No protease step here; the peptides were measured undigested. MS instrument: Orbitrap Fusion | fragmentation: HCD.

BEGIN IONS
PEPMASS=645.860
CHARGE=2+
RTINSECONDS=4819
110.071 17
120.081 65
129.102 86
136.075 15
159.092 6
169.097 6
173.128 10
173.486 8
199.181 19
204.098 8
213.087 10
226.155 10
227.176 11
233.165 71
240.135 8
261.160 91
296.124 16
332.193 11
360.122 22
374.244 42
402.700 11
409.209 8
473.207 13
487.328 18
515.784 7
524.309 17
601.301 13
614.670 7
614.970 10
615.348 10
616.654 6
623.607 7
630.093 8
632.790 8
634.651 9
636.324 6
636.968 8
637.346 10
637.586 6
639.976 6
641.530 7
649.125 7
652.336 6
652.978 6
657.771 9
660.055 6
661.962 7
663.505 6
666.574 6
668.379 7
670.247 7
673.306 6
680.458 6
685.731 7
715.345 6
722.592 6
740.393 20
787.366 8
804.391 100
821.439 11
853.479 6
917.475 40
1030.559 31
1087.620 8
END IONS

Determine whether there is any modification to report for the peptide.
The answer is yes: oxidation on M7.

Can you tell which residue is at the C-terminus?
Alanine, i.e. A.

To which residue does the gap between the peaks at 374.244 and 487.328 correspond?
The two peaks differ by 113.084; this matches leucine or isoleucine (L/I), residue mass 113.084.

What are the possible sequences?
* FLILPDM[Oxidation]LKNA (99%)

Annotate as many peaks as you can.
804.391: y7, 261.160: b2, 233.165: a2, 120.081: imm F, 374.244: b3, 917.475: y8, 1030.559: y9, 360.122: PDM[Oxidation] internal, 740.393: y7-64, 199.181: LI-28 internal, 487.328: b4, 601.301: PDM[Oxidation]LK internal, 473.207: LPDM[Oxidation] internal, 402.700: y7^2, 227.176: LI internal, 332.193: y3, 637.346: p-17^2, 213.087: PD internal, 204.098: y2, 787.366: y7-17, 1087.620: b9, 515.784: y9^2, 715.345: PDM[Oxidation]LKN internal, 853.479: y8-64

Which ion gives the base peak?
That's y7 at m/z 804.391, in other words the last 7 residues (PDMLKNA), charge 1+.

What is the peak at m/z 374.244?
It is b3 at m/z 374.244: the first 3 residues (FLI), charge 1+.

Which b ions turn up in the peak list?
b2, b3, b4 and b9.